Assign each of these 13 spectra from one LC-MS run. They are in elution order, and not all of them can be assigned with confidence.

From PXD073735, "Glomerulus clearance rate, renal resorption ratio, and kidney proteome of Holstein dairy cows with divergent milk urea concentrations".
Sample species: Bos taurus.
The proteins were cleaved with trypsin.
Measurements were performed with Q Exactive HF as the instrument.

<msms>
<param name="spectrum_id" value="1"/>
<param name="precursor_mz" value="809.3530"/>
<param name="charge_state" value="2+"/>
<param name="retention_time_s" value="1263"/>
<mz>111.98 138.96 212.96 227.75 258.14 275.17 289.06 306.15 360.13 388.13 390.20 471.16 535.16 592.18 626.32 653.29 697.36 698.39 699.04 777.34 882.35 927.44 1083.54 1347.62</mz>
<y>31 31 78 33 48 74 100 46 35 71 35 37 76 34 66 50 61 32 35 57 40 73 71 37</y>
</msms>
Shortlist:
* HC[Trioxidation]VM[Oxidation]GVTEAHVDQK (confidence 90%)
Elemental formula: C64H104N20O25S2 | Explained intensity: 62% | Bond coverage: 9 of 13
Annotated peaks: 289.06 = b2; 535.16 = b4; 275.17 = y2; 927.44 = y8; 1083.54 = y10; 388.13 = b3; 626.32 = y5; 697.36 = y6; 258.14 = y2-17; 471.16 = b4-64; 390.20 = y3; 360.13 = a3; 592.18 = b5

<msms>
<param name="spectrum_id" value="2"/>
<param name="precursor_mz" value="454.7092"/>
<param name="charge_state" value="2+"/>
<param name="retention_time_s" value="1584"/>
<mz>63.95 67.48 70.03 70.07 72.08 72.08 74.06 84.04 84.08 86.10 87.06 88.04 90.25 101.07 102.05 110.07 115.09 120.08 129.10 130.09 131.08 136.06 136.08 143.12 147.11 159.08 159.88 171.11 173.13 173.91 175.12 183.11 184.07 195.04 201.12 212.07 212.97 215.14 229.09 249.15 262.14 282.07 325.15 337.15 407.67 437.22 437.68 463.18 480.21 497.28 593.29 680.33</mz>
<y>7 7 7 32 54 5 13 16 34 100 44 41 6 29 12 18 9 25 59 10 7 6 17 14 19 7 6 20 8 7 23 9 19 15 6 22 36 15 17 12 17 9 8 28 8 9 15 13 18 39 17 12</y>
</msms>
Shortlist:
* NNSLW[Dioxidation]DK (confidence 90%)
Elemental formula: C38H57N11O15 | Explained intensity: 42% | Bond coverage: 5 of 6 | Organism: Bos taurus
Annotated peaks: 86.10 = immonium L/I; 129.10 = y1-18; 87.06 = a1; 88.04 = immonium D; 84.08 = immonium K-17; 212.07 = b2-17; 147.11 = y1; 480.21 = y3; 593.29 = y4; 229.09 = b2; 262.14 = y2; 463.18 = y3-17; 680.33 = y5; 130.09 = y1-17

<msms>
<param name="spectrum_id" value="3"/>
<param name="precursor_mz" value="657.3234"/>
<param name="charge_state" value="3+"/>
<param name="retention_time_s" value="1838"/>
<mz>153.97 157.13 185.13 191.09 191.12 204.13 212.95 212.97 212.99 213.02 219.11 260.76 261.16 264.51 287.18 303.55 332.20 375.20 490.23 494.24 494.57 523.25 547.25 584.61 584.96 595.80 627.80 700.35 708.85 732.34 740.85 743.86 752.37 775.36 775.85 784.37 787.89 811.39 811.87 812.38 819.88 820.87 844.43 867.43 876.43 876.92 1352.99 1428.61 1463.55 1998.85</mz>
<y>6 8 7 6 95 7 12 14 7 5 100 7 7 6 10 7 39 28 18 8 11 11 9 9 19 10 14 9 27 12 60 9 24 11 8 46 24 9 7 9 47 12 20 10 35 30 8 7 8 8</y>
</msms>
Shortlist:
* AFLASPEHM[Oxidation]NRPIN[Deamidated]GNGK (confidence 95%)
Elemental formula: C84H132N26O27S | Explained intensity: 72% | Bond coverage: 8 of 17 | Organism: Bos taurus
Annotated peaks: 219.11 = b2; 191.12 = a2; 740.85 = y13^2+; 819.88 = y15^2+; 784.37 = y14^2+; 332.20 = b3; 876.43 = y16^2+; 375.20 = y4; 708.85 = y13-64^2+; 752.37 = y14-64^2+; 787.89 = y15-64^2+; 844.43 = y16-64^2+; 490.23 = y5; 627.80 = y11^2+; 732.34 = y13-17^2+; 775.36 = y14-18^2+; 595.80 = y11-64^2+; 867.43 = y16-18^2+; 157.13 = int LA-28; 775.85 = y14-17^2+; 261.16 = int FL; 185.13 = int LA; 204.13 = y2

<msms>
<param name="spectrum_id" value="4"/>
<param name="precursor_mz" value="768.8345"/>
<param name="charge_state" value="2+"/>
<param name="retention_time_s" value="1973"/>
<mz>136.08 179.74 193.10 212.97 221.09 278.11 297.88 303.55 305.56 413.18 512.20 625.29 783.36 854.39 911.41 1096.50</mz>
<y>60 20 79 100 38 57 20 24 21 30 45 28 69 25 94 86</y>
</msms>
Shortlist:
* GYGYGQGAGTLSM[Dioxidation]DK (confidence 85%)
Elemental formula: C64H97N17O25S | Explained intensity: 73% | Bond coverage: 8 of 14 | Organism: Bos taurus
Annotated peaks: 911.41 = y9; 1096.50 = y11; 193.10 = a2; 783.36 = y7; 136.08 = immonium Y; 278.11 = b3; 512.20 = y4; 221.09 = b2; 625.29 = y5; 854.39 = y8

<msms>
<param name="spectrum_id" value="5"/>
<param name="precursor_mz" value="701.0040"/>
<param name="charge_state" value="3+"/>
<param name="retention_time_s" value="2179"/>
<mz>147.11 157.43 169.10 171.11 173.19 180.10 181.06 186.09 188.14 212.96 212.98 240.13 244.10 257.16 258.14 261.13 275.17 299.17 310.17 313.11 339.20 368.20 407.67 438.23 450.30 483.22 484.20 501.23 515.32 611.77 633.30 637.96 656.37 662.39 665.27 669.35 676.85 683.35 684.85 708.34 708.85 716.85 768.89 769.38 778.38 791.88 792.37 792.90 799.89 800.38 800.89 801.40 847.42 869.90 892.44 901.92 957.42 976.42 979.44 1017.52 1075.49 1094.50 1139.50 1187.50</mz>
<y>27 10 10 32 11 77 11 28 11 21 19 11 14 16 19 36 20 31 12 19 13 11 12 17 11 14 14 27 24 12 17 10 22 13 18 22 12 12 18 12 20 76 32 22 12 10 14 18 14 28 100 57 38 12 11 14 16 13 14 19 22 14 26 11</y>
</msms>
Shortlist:
* LGQSDPAPLQHQM[Dioxidation]DIYQK (confidence 85%)
Elemental formula: C90H141N25O31S | Explained intensity: 36% | Bond coverage: 9 of 17 | Organism: Bos taurus
Annotated peaks: 800.89 = y13^2+; 716.85 = y11^2+; 171.11 = b2; 299.17 = b3; 501.23 = b5; 147.11 = y1; 275.17 = y2; 258.14 = y2-17; 438.23 = y3; 257.16 = y2-18; 484.20 = b5-17; 483.22 = b5-18; 1094.50 = y8; 792.37 = y13-17^2+; 901.92 = y15^2+; 339.20 = int PLQ; 708.34 = y11-17^2+; 611.77 = y9^2+; 368.20 = b4-18; 791.88 = y13-18^2+

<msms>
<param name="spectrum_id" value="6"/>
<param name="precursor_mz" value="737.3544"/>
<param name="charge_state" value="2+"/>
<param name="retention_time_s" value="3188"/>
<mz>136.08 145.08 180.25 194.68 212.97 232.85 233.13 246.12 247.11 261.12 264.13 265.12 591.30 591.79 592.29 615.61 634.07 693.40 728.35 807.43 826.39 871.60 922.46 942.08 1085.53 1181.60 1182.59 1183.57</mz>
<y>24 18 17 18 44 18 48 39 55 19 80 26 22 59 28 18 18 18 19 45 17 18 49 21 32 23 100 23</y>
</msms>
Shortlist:
* QYPYN[Deamidated]NLYLER (confidence 95%)
Elemental formula: C68H96N16O21 | Explained intensity: 54% | Bond coverage: 5 of 10
Annotated peaks: 1182.59 = y9; 264.13 = a2; 591.79 = y9^2+; 922.46 = y7; 233.13 = int YP-28; 807.43 = y6; 1085.53 = y8; 136.08 = immonium Y; 728.35 = parent-18^2+; 261.12 = int YP; 693.40 = y5

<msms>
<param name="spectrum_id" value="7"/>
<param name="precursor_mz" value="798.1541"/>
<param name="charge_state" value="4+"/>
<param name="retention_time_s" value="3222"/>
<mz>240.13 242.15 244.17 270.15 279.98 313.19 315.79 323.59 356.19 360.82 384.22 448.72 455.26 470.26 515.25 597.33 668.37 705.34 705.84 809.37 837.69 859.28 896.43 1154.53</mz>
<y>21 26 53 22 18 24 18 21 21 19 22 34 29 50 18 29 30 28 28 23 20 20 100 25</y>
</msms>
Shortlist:
* AVAAAAAAAVTPAAVAAPTTTSAQEEPEAEPEPK as its M+1 isotope (confidence 90%)
Elemental formula: C137H222N36O51 | Explained intensity: 66% | Bond coverage: 10 of 33 | Organism: Bos taurus
Annotated peaks: 896.43 = y8; 244.17 = y2; 470.26 = y4; 448.72 = y8^2+; 668.37 = b9; 455.26 = b6; 597.33 = b8; 242.15 = b3; 1154.53 = y10; 313.19 = b4; 270.15 = int TPA; 384.22 = b5; 240.13 = int PAA

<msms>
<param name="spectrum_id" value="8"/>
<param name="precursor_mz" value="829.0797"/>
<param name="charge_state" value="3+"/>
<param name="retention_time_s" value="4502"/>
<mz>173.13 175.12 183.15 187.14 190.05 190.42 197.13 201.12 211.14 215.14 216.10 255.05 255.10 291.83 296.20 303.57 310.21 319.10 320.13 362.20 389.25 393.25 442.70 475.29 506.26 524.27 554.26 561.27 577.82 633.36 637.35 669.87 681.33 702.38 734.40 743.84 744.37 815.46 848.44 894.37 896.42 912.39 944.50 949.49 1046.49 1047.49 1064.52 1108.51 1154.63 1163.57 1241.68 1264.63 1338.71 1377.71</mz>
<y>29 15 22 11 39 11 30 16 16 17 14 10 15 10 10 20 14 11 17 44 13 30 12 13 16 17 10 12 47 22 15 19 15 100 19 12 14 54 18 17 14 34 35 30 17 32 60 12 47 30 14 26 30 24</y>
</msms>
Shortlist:
* W[Dioxidation]TLQM[Oxidation]GFPVITVDTNTGTISQK (confidence 85%)
Elemental formula: C109H173N27O37S | Explained intensity: 33% | Bond coverage: 13 of 21 | Organism: Bos taurus
Annotated peaks: 1064.52 = y10; 362.20 = y3; 912.39 = b7; 1047.49 = y10-17; 1163.57 = y11; 949.49 = y9; 1264.63 = y12; 1377.71 = y13; 633.36 = y6; 734.40 = y7; 848.44 = y8; 320.13 = b2; 310.21 = int PVI; 475.29 = y4; 1108.51 = b9; 561.27 = b4

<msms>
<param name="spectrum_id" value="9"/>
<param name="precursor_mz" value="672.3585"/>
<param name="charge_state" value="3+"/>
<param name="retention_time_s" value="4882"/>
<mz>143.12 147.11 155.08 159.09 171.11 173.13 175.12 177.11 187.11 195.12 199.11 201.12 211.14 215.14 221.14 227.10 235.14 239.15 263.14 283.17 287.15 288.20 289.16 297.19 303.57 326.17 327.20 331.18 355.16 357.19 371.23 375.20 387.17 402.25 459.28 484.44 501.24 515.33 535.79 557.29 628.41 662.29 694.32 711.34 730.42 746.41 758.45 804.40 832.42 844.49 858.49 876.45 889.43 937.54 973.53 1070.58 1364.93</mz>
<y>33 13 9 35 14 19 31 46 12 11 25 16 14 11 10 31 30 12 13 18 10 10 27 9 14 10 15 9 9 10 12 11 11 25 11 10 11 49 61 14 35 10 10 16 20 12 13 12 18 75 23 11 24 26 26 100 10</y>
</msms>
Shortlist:
* AVWAEAGFLPESELLNLR (confidence 99%)
Elemental formula: C93H143N23O27 | Explained intensity: 49% | Bond coverage: 10 of 17 | Organism: Bos taurus
Annotated peaks: 1070.58 = y9; 844.49 = y7; 535.79 = y9^2+; 515.33 = y4; 628.41 = y5; 159.09 = immonium W; 143.12 = a2; 175.12 = y1; 227.10 = int PE; 973.53 = y8; 402.25 = y3; 199.11 = int PE-28; 171.11 = b2; 211.14 = int LP; 387.17 = int WAE; 357.19 = b3; 288.20 = y2

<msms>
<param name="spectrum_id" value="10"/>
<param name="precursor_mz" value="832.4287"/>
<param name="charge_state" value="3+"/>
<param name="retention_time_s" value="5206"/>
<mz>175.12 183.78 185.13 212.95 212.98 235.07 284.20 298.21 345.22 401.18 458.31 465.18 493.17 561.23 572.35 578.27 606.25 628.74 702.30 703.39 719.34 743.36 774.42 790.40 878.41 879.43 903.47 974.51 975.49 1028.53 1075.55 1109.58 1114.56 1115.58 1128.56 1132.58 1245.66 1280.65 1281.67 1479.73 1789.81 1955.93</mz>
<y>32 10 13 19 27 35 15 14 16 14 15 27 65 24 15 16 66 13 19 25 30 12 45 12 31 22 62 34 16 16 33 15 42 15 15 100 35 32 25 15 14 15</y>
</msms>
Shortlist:
* IC[Trioxidation]NNLLLAISM[Oxidation]IGTAEAMNLGIR (confidence 85%)
Elemental formula: C104H183N29O35S3 | Explained intensity: 68% | Bond coverage: 15 of 22 | Organism: Bos taurus
Annotated peaks: 1132.58 = y11; 606.25 = b5; 493.17 = b4; 903.47 = b8; 774.42 = y7; 1114.56 = y11-18; 235.07 = int SM[Oxidation]; 1245.66 = y12; 974.51 = y9; 1075.55 = y10; 175.12 = y1; 719.34 = b6; 465.18 = a4; 703.39 = y6; 702.30 = b6-17; 345.22 = y3; 284.20 = int LGI; 1479.73 = y14; 572.35 = y5; 458.31 = y4; 298.21 = int LLA; 185.13 = int LA

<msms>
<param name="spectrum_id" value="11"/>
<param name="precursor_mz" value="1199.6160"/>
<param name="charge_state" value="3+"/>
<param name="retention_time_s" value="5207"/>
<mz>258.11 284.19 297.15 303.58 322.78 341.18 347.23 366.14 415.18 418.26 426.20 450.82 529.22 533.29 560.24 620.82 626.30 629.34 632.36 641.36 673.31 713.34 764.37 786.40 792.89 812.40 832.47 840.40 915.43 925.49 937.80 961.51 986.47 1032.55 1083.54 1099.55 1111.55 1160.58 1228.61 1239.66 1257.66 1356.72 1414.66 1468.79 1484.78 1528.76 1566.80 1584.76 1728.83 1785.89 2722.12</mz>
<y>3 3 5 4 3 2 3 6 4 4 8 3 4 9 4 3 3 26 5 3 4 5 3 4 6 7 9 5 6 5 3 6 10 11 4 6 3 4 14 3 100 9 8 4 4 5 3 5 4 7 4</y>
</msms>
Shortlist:
* LGGDTTQLEALEWLGLLGDEQVPQAESLVDALSK as its M+1 isotope (confidence 99%)
Elemental formula: C158H255N39O56 | Explained intensity: 76% | Bond coverage: 20 of 33 | Organism: Bos taurus
Annotated peaks: 1257.66 = y12; 629.34 = y12^2+; 1228.61 = b12; 1032.55 = y10; 986.47 = b10; 1356.72 = y13; 533.29 = y5; 832.47 = y8; 426.20 = b5-18; 1414.66 = b13; 1785.89 = y17; 915.43 = b9; 1099.55 = b11; 961.51 = y9; 1584.76 = b15; 297.15 = int PQA; 632.36 = y6; 1484.78 = y14; 415.18 = int LGDE; 673.31 = b7; 786.40 = b8; 418.26 = y4; 1728.83 = y16; 258.11 = int EQ; 1239.66 = y12-18; 284.19 = int LGL; 1566.80 = b15-18; 347.23 = y3; 620.82 = y12-17^2+

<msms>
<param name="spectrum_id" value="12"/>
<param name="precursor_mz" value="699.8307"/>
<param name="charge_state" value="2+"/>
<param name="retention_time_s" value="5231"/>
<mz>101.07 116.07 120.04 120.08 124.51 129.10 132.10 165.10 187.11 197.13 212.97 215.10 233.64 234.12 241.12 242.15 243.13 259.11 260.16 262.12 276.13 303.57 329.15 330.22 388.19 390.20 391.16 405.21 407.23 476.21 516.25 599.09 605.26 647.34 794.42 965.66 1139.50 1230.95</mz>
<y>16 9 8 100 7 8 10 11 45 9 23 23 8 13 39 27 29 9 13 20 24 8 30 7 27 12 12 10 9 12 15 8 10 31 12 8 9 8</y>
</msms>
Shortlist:
* DVNFEFPE[Methyl]FQL (confidence 85%)
Elemental formula: C67H91N13O20 | Explained intensity: 77% | Bond coverage: 8 of 10 | Organism: Bos taurus
Annotated peaks: 120.08 = immonium F; 187.11 = a2; 241.12 = int PE[Methyl]; 647.34 = y5; 329.15 = b3; 243.13 = y2-17; 242.15 = y2-18; 388.19 = int FPE[Methyl]; 276.13 = int FQ; 215.10 = b2; 262.12 = int NF; 101.07 = immonium Q; 516.25 = int PE[Methyl]FQ; 260.16 = y2; 234.12 = int NF-28; 794.42 = y6; 390.20 = y3-17; 476.21 = b4; 605.26 = b5; 132.10 = y1; 407.23 = y3; 1139.50 = b9

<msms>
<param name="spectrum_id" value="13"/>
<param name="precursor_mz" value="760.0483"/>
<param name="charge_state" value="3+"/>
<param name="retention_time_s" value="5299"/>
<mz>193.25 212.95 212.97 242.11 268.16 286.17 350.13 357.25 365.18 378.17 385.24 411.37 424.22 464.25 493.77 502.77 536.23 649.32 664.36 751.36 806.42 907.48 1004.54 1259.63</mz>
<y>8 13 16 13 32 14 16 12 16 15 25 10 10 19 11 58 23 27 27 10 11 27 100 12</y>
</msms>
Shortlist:
* IGITNHDEYSLVREIMEEK as its M+2 isotope (confidence 60%)
Annotated peaks: 649.32 = y5; 385.24 = b4; 536.23 = y4; 357.25 = a4; 751.36 = b7